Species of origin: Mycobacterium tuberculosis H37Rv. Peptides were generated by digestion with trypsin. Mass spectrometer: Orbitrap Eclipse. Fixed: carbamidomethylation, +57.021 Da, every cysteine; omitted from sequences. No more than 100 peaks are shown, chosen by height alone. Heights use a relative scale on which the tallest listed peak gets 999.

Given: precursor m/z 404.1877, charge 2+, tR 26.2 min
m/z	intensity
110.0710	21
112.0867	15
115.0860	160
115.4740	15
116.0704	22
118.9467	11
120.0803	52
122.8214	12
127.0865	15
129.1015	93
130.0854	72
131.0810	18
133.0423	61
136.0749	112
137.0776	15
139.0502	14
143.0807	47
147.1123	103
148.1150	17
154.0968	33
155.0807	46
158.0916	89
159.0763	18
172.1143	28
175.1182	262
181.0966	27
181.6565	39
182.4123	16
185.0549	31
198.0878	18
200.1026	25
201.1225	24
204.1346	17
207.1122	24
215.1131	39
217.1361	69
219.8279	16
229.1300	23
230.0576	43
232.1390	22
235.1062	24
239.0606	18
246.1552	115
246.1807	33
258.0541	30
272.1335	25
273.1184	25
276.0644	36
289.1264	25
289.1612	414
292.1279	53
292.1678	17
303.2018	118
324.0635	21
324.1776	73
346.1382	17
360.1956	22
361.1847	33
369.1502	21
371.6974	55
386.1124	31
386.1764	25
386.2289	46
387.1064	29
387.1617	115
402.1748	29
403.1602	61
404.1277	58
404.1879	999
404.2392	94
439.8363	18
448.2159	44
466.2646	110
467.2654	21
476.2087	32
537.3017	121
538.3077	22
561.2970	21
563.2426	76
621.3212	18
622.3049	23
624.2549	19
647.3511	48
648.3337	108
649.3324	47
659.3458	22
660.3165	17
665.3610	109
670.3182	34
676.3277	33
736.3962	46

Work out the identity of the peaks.
175.1182: y1
246.1552: y2
361.1847: y3
448.2159: y4
563.2426: y5
676.3277: y6
158.0916: y1-NH3
229.1300: y2-NH3
273.1184: y5-H2O^2
217.1361: a2
404.1879: precursor^2
112.0867: imm R-NH3

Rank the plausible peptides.
MLDSDAR (almost certain, 99%)
Apparently also in the isolation window: AAQAYGVK (2+, m/z 404.22): b2 143.0807, y1 147.1123, y2 246.1807, y3 303.2018, y4 466.2646, y5 537.3017, y6 665.3610, y7 736.3962